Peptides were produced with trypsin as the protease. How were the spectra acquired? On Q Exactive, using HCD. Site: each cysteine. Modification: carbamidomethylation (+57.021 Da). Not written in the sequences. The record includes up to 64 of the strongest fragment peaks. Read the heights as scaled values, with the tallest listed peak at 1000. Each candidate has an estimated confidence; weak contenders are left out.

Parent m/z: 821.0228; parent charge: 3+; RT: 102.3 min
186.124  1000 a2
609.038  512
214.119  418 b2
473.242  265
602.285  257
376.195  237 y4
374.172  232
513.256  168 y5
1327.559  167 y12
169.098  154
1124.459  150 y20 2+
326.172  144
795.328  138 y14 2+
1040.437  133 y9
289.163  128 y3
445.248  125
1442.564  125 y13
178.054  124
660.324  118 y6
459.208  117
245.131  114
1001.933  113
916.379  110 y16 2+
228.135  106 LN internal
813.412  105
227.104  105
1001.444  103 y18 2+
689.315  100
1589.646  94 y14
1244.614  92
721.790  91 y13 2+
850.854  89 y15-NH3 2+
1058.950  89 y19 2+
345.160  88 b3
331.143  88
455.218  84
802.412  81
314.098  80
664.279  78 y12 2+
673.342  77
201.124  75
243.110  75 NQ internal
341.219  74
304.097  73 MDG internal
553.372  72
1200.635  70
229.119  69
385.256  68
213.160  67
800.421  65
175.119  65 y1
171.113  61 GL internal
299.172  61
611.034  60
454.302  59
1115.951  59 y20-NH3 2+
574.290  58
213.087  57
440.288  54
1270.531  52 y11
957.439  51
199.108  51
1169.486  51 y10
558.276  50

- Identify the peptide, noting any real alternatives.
  NVMDGLNQFDGTEGCYFHSGGR
Confidence: 99%
Runners-up: none found